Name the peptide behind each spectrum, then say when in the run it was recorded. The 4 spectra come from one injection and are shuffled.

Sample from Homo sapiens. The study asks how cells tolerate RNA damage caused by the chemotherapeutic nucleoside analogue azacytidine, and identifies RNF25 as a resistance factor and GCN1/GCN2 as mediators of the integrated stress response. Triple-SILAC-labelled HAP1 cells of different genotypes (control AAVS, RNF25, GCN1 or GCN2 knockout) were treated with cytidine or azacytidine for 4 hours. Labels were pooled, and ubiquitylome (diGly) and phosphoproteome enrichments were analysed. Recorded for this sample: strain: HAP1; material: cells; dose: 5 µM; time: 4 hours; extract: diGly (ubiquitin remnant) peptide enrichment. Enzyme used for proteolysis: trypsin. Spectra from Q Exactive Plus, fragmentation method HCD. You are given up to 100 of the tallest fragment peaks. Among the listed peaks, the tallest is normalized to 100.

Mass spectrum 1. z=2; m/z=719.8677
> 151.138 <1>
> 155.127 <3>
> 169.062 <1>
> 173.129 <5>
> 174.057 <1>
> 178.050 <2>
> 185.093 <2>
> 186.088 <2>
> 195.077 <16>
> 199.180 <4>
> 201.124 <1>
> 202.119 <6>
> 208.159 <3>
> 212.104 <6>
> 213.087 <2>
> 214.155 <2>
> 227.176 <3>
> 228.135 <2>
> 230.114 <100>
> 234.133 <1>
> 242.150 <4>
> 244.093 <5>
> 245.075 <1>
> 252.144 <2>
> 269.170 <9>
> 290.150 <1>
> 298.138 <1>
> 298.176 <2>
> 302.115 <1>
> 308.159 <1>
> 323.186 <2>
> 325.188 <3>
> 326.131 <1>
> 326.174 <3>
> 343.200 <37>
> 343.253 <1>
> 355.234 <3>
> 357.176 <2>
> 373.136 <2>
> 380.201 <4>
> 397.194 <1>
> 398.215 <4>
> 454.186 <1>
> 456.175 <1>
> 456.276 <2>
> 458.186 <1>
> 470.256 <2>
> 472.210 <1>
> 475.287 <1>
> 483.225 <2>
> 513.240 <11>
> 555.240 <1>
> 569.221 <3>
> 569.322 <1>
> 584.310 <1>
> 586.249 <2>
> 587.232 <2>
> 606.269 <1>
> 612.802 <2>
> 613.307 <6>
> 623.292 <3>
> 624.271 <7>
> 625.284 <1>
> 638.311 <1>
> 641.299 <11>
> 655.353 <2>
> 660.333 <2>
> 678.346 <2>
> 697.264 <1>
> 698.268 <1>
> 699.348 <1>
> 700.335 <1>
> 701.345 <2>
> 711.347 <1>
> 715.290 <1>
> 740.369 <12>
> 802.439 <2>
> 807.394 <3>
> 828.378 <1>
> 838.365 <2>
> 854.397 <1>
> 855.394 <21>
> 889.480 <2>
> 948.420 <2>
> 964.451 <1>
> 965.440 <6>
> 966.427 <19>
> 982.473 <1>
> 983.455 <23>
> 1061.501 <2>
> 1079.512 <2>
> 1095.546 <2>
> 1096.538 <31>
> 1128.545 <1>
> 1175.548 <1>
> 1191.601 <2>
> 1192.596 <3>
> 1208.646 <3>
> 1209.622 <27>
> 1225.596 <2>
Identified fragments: y1+ +K[+8.0142] 155.127, y2+ +N 269.170, y3+ +E 398.215, y4+ +D 513.240, y5+ +Q 641.299, y6+ +V 740.369, y7+ +D 855.394, y8+ +Q 983.455, y9+ +L 1096.538, y10+ +L 1209.622, b2+ +TQ 230.114, b3+ +L 343.200, y2-NH3+ 252.144, y3-H2O+ 380.201, y5-H2O+ 623.292, y5-NH3+ 624.271, y7-NH3+ 838.365, y8-H2O+ 965.440, y8-NH3+ 966.427, y8-H2O++ 483.225, y9-NH3+ 1079.512, y10-H2O+ 1191.601, y10-NH3+ 1192.596, y11-H2O++ 660.333, b2-H2O+ 212.104, b2-NH3+ 213.087, b3-H2O+ 325.188, b3-NH3+ 326.174, a2+ 202.119, internal LL-CO 199.180, internal QL-CO 214.155, internal LL 227.176, internal VQ 228.135, internal QL 242.150, internal QD 244.093, internal DE 245.075, internal QLL 355.234, internal LQD 357.176, internal QDE 373.136, internal DVQD 458.186
Top hit: TQLLQDVQDENK[+8.0142] [almost certain]
Recorded at 40.0 min

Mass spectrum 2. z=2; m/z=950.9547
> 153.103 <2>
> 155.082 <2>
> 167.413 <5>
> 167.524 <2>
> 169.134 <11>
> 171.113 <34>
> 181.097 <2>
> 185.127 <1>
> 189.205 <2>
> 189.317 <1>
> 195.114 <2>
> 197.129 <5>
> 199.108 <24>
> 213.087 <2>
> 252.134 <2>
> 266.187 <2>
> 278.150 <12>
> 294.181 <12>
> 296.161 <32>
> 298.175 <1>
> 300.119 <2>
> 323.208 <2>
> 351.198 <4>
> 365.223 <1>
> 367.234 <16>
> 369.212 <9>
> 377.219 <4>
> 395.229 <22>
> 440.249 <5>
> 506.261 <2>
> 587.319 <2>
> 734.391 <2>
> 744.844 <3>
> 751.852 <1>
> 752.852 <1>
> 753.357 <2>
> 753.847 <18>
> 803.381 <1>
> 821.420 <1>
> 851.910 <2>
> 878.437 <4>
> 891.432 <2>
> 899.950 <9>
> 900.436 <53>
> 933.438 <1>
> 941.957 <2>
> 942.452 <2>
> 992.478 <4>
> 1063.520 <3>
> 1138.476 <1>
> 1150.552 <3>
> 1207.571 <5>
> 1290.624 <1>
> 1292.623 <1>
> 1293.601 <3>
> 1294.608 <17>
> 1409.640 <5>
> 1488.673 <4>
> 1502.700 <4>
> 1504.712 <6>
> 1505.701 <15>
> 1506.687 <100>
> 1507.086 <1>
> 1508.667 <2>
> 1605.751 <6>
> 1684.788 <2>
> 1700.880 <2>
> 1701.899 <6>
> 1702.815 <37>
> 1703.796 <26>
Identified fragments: y1+ +R[+10.0083] 185.127, y3+ +PS 369.212, y4+ +A 440.249, y5+ +F 587.319, y6+ +F 734.391, y7+ +S 821.420, y8+ +G 878.437, y9+ +N 992.478, y10+ +A 1063.520, y11+ +S 1150.552, y12+ +G 1207.571, y13+ +S 1294.608, y14+ +D 1409.640, y15+ +P 1506.687, y15++ 753.847, y16+ +V 1605.751, y16++ 803.381, y17+ +P 1702.815, y17++ 851.910, y18++ +P 900.436, b2+ +TP 199.108, b3+ +P 296.161, b4+ +V 395.229, y3-H2O+ 351.198, y15-H2O+ 1488.673, y15-H2O++ 744.844, y17-H2O+ 1684.788, b2-H2O+ 181.097, b3-H2O+ 278.150, b4-H2O+ 377.219, a2+ 171.113, a4+ 367.234, parent-H2O++ 941.957, parent-NH3++ 942.452, internal PV-CO 169.134, internal PP 195.114, internal PV 197.129, internal PD 213.087, internal PPV 294.181, internal PDS 300.119, internal PPVPD 506.261
Top hit: TPPVPDSGSANGSFFAPSR[+10.0083] [almost certain]
Recorded at 53.1 min

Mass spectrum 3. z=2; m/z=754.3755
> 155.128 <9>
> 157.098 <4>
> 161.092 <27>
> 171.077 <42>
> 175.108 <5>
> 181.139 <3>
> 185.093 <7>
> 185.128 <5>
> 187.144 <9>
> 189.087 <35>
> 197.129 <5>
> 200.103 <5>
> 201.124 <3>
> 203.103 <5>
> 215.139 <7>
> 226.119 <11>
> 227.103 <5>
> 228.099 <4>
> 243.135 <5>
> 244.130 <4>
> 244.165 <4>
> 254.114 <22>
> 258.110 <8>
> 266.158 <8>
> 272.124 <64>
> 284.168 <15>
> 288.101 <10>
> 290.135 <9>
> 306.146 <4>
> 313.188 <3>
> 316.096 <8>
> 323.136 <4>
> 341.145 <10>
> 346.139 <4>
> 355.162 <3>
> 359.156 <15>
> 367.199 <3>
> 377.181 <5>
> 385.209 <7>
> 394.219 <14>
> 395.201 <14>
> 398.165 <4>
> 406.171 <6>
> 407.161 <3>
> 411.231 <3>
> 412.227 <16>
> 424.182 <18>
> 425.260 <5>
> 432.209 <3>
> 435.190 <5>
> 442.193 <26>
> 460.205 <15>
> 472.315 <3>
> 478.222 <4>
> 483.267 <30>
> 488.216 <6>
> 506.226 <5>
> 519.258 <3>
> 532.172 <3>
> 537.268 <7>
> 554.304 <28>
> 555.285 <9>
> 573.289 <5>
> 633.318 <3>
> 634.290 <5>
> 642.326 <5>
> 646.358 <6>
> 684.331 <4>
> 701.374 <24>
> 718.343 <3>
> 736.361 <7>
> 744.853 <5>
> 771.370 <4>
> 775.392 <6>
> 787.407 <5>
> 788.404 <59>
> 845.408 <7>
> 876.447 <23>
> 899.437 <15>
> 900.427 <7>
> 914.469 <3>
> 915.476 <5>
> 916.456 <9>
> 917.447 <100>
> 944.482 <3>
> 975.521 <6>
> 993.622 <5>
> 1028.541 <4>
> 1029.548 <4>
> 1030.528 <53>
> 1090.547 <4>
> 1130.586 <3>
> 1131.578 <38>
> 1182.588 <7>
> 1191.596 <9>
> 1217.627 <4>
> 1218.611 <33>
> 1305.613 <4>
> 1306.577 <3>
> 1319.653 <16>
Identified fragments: y1+ +K[+8.0142] 155.128, y2+ +E 284.168, y3+ +Q 412.227, y4+ +A 483.267, y5+ +A 554.304, y6+ +F 701.374, y7+ +S 788.404, y8+ +E 917.447, y9+ +I 1030.528, y10+ +T 1131.578, y11+ +S 1218.611, y12+ +T 1319.653, b2+ +ST 189.087, b3+ +T 290.135, y2-H2O+ 266.158, y3-H2O+ 394.219, y3-NH3+ 395.201, y7-NH3+ 771.370, y8-H2O+ 899.437, y8-NH3+ 900.427, b2-H2O+ 171.077, b3-H2O+ 272.124, b4-H2O+ 359.156, b5-H2O+ 460.205, b6-H2O+ 573.289, a2+ 161.092, internal TT-CO 175.108, internal TT-H2O 185.093, internal TI-CO 187.144, internal TI-H2O 197.129, internal AQ 200.103, internal TT 203.103, internal TI 215.139, internal IE 243.135, internal QE 258.110, internal SFA 306.146, internal SFAA 377.181, internal ESFA 435.190
Top hit: STTSTIESFAAQEK[+8.0142] [almost certain]
Recorded at 46.0 min

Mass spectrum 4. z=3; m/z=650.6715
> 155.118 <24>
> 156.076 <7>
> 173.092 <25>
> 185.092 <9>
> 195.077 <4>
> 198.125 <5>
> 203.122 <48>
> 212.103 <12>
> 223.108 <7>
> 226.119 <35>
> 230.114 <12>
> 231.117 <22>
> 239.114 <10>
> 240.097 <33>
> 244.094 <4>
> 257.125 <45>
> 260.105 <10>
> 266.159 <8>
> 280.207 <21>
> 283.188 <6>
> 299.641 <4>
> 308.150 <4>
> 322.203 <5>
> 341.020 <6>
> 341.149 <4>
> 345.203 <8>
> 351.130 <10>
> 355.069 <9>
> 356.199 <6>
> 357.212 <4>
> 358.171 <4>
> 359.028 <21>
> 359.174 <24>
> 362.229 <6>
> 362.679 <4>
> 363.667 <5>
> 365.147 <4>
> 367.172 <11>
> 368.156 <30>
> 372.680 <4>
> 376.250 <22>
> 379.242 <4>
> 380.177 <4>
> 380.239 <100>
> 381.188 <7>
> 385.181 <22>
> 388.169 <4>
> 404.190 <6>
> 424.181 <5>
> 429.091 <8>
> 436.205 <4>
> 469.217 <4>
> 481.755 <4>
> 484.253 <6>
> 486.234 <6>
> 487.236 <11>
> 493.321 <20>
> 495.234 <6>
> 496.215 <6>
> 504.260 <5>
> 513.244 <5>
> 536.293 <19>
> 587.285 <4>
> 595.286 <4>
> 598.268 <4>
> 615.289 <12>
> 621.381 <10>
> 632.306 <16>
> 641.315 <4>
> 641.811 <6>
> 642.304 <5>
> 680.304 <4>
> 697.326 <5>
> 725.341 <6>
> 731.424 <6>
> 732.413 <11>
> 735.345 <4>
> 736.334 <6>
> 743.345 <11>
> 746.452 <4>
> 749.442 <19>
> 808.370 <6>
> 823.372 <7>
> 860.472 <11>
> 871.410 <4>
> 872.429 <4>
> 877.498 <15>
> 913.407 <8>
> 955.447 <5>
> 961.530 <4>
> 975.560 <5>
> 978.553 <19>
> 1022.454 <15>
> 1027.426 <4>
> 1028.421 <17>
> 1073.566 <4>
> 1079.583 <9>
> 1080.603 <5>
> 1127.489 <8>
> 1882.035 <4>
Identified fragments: y2+ +QK[+8.0142] 283.188, y3+ +P 380.239, y4+ +L 493.321, y5+ +Q 621.381, y6+ +Q 749.442, y7+ +Q 877.498, y8+ +T 978.553, y9+ +T 1079.583, b2+ +VM 231.117, b3+ +Q 359.174, b4+ +Q 487.236, b5+ +Q 615.289, b6+ +Q 743.345, b7+ +Q 871.410, y2-NH3+ 266.159, y3-H2O+ 362.229, y6-NH3+ 732.413, y7-NH3+ 860.472, y8-NH3+ 961.530, b4-H2O+ 469.217, b5-NH3+ 598.268, b6-H2O+ 725.341, b8-NH3+ 955.447, a2+ 203.122, internal QQT 358.171, internal QQQ 385.181, internal QQQT 486.234, internal QQQQ 513.244
Top hit: VMQQQQQTTQQQLPQK[+8.0142] [almost certain]
Recorded at 26.9 min